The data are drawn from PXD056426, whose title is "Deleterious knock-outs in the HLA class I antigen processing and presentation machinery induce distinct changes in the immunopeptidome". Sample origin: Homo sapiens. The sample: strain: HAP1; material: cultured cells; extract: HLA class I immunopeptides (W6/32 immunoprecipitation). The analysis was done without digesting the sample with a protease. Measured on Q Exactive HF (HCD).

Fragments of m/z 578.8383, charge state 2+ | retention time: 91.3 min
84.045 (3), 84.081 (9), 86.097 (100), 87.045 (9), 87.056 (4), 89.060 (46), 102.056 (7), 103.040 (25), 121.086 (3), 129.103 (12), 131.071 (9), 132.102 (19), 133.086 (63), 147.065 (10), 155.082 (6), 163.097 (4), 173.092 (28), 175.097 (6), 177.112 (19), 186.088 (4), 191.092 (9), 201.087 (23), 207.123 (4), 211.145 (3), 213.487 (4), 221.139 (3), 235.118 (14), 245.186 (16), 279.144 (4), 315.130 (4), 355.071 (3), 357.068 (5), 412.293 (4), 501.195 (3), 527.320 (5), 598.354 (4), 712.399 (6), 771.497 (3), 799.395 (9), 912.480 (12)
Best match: AENADKLGIIL
Probability: 90%
PTMs: none
Theoretical neutral mass: 1155.6499 Da
Error: +10.5 ppm
Explained intensity: 47%
Bond coverage: 7 of 10
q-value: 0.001
Protein's organism: Homo sapiens
Order not shown by the fragments: A1-E2, K6-G8
Annotated peaks: 84.045 -> E-H2O immonium, 84.081 -> K-NH3 immonium, 86.097 -> L/I immonium, 87.056 -> N immonium, 102.056 -> E immonium, 132.102 -> y1, 173.092 -> a2, 186.088 -> int. NA, 201.087 -> b2, 245.186 -> y2, 315.130 -> b3, 412.293 -> int. KLGI, 501.195 -> b5, 771.497 -> y7, 799.395 -> b8, 912.480 -> b9